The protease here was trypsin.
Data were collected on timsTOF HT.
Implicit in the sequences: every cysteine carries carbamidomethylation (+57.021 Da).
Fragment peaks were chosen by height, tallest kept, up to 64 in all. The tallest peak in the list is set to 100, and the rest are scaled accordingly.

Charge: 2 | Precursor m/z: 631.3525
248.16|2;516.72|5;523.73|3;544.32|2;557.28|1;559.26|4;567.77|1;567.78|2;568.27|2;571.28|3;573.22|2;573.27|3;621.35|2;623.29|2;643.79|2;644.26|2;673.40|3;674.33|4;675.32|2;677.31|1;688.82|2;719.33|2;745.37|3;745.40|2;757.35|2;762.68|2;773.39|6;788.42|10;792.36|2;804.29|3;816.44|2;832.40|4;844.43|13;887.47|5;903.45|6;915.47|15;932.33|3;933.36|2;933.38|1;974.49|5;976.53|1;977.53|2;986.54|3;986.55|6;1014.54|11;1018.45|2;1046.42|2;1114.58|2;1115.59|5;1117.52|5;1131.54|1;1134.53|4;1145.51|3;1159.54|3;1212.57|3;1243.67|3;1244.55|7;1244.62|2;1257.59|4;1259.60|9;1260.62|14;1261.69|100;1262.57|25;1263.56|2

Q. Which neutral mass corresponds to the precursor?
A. It is 1260.690 Da, since (m/z − 1.00728) × 2 gives that value.

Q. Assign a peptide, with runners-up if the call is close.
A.
* GRAPEYVAAVTK: 99%

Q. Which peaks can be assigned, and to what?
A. y2 (248.16); y9 (977.53); b6 (674.33); b7 (773.39); b8 (844.43); b9 (915.47); b10 (1014.54); b11 (1115.59); a7 (745.40); a8 (816.44); a9 (887.47); a10 (986.55); precursor (1261.69)